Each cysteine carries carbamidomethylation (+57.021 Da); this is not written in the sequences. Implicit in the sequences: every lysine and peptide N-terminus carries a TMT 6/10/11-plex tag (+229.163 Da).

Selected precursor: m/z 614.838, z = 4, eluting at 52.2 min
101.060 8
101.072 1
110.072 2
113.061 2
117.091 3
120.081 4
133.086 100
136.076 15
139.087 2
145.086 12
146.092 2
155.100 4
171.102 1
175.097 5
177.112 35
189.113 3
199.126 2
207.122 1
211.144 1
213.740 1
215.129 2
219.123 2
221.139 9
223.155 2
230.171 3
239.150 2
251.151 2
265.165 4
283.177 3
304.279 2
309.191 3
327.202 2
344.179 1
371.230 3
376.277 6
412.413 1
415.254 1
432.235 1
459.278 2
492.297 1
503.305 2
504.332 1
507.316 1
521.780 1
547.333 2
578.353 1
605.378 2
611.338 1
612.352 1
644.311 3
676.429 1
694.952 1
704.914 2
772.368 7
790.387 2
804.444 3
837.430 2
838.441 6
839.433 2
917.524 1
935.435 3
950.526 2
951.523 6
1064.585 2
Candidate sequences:
* DSPDQYLAGLLHLAENNK	fairly high, 90%
PTMs: only the fixed ones
Elemental formula: C103[13C]8H176N26[15N]2O34
Calculated mass: 2455.3113 Da
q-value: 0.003
Assignments: imm(Q) at 101.072, imm(H) at 110.072, imm(Y) at 136.076, whole tag at 230.171, y1 at 376.277, b2 at 432.235, b4 at 644.311, y11 2+ at 704.914, b5 at 772.368, y5 at 804.444, y6 at 917.524, b6 at 935.435

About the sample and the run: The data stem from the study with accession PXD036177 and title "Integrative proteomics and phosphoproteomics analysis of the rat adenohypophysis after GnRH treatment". Organism of origin: Rattus norvegicus. Conditions of this sample: material: adenohypophysis; multiplexed conditions: negative control and GnRH (gonadorelin) treated. Peptides were produced with trypsin as the protease. Which instrument and fragmentation? Q Exactive HF and HCD.